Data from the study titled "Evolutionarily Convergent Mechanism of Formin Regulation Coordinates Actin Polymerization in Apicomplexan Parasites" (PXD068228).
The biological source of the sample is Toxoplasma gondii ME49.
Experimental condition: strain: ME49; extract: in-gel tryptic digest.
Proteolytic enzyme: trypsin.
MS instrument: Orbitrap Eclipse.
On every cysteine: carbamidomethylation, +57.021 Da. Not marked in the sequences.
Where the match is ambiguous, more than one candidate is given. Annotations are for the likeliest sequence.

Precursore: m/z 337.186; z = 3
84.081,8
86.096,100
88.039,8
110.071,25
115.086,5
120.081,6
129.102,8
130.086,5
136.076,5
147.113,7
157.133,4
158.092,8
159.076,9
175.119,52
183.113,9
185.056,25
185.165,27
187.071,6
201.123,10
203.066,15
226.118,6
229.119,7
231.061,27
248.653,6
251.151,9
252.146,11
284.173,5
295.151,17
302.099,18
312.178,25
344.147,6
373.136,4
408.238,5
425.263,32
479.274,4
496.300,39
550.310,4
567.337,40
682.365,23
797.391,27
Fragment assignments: 175.119 [y1 +R]; 312.178 [y2 +H]; 425.263 [y3 +L]; 496.300 [y4 +A]; 248.653 [y4^2+]; 567.337 [y5 +A]; 284.173 [y5^2+]; 682.365 [y6 +D]; 797.391 [y7 +D]; 158.092 [y1-17]; 295.151 [y2-17]; 408.238 [y3-17]; 479.274 [y4-17]; 550.310 [y5-17]; 185.165 [a2]; 159.076 [DA-28 internal]; 187.071 [DA internal]; 201.123 [LD-28 internal]; 203.066 [DD-28 internal]; 229.119 [LD internal]; 231.061 [DD internal]; 251.151 [LH internal]; 302.099 [DDA internal]; 344.147 [LDD internal]; 373.136 [DDAA internal]; 86.096 [immonium L/I]; 88.039 [immonium D]; 110.071 [immonium H]
Possible sequences:
1. VLDDAALHR: high, 99%
Mods: none | Chemical formula: C43H72N14O14 | Theoretical neutral mass: 1008.5352 Da | Intensity explained: 85% | Bond coverage: 7 of 8 | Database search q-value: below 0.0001 | Taxon: Toxoplasma gondii | Neutral mass: 1008.536 Da | Order not fixed by the main ion series: V1-L2